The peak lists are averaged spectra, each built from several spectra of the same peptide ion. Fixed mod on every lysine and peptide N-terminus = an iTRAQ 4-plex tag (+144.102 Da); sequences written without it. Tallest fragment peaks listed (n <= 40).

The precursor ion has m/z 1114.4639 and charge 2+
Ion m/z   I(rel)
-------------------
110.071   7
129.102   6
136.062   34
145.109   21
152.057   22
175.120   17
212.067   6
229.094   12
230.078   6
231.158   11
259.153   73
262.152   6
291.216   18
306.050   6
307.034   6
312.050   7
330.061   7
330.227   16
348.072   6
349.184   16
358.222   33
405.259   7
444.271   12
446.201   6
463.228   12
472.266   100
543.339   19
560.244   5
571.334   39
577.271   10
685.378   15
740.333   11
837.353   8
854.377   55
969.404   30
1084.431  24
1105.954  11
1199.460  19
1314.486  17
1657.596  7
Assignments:
175.120	y1
262.152	y2
349.184	y3
463.228	y4
577.271	y5
740.333	y6
854.377	y7
969.404	y8
1084.431	y9
1199.460	y10
1314.486	y11
1657.596	y14
259.153	b1
358.222	b2
472.266	b3
571.334	b4
685.378	b5
446.201	y4-17
560.244	y5-17
837.353	y7-17
231.158	a1
330.227	a2
444.271	a3
543.339	a4
1105.954	prec-17^2
229.094	NN internal
230.078	ND internal
145.109	whole tag
Putative peptide: NVNVNNDDDDDNYNNSSR (very high)
Mods: only the fixed ones | Molecular formula: C83[13C]3H130N29[15N]O40 | Monoisotopic mass: 2226.9132 Da | Share of listed intensity explained: 82% | Cleavages seen: 16 of 17 | Order not shown by the fragments: N6-D7

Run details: The biological source of the sample is Plasmodium falciparum. The fragments were produced by HCD.